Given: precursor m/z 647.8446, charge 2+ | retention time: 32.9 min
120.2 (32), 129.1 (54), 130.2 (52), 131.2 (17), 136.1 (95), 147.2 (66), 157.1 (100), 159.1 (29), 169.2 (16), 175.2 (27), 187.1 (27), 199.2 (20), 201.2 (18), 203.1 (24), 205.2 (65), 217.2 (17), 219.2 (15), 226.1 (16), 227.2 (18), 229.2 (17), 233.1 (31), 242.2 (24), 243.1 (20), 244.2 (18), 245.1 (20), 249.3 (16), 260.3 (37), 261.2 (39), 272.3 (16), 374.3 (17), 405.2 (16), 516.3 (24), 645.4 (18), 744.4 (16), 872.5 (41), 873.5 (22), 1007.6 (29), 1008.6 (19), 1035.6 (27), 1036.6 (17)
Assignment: RMLDEVAGYLK
Est. probability: 99%
Other contenders: nothing close
Formula: C57H95N15O17S; Backbone bonds with an ion: 7 of 10; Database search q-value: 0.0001; Precursor neutral mass: 1293.675 Da
Ion assignments: {"a1": 129.1, "imm Y": 136.1, "y1": 147.2, "y2-H2O": 242.2, "y2": 260.3, "b4": 516.3, "b5": 645.4, "b6": 744.4, "b8": 872.5, "b8 13C": 873.5, "y9": 1007.6, "y9 13C": 1008.6, "b9": 1035.6, "b9 13C": 1036.6}

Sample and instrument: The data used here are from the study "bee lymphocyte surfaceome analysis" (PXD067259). The sample derives from Apis mellifera. Protease for the digest: trypsin. Fragmentation was carried out by HCD, with Orbitrap Exploris 240 as the instrument. Expect fragment mass errors of up to 0.5 m/z.